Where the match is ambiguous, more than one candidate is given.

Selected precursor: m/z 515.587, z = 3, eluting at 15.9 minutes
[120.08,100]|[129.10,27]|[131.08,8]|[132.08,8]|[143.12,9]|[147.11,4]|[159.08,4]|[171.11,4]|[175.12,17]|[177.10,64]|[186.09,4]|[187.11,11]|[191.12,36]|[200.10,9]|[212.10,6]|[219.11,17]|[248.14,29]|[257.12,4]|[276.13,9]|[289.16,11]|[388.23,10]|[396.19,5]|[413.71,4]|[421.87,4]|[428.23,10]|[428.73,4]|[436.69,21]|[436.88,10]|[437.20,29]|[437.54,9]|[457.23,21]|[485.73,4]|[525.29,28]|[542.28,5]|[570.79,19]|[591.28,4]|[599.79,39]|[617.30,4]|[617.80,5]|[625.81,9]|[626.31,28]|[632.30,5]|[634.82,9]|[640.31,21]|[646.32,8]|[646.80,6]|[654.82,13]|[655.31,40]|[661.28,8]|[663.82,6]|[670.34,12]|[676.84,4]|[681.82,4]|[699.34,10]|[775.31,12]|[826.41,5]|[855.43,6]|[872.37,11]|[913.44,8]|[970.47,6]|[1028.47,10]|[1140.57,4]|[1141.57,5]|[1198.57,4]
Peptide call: FAQGLDSK[Carboxymethyl]DHVNR (75%)
Observed mass: 1543.739 Da
Ion assignments: 175.12 (y1), 289.16 (y2), 388.23 (y3), 525.29 (y4), 640.31 (y5), 826.41 (y6), 413.71 (y6^2), 913.44 (y7), 457.23 (y7^2), 1028.47 (y8), 1141.57 (y9), 1198.57 (y10), 599.79 (y10^2), 663.82 (y11^2), 699.34 (y12^2), 219.11 (b2), 632.30 (b6), 591.28 (y10-NH3^2), 654.82 (y11-H2O^2), 655.31 (y11-NH3^2), 191.12 (a2), 143.12 (int GL-CO), 171.11 (int GL), 186.09 (int QG), 200.10 (int AQ), 257.12 (int AQG), 120.08 (imm(F))

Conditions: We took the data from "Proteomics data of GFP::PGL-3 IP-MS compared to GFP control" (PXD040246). Species of origin: Caenorhabditis elegans. Recorded for this sample: material: embryos; treatment: heat stress (26 °C); extract: GFP-Trap immunoprecipitation. Proteins were subjected to digestion with trypsin. Instrument: Orbitrap Exploris 480, HCD.